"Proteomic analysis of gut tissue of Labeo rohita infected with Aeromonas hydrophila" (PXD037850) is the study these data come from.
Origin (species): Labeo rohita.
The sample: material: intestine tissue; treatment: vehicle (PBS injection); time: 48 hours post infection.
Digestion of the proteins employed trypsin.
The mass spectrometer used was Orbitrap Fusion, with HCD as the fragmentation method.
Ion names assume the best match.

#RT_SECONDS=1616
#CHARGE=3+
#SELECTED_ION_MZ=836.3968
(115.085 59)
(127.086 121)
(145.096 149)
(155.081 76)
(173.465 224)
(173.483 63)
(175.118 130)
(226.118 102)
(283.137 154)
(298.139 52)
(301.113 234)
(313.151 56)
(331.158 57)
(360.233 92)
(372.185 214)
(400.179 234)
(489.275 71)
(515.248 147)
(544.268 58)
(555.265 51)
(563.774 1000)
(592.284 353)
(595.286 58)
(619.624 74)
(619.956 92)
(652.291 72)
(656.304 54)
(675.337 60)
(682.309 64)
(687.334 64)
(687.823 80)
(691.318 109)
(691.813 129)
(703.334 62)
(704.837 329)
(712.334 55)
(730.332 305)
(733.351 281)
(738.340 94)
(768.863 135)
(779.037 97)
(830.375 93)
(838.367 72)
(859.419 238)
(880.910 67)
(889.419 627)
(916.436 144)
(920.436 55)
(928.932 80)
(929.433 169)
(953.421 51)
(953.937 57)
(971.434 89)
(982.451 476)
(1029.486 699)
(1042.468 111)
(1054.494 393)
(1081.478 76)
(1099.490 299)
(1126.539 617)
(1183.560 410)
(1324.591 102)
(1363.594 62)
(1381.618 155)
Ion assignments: no ion series assigned
Suggested sequence: not identified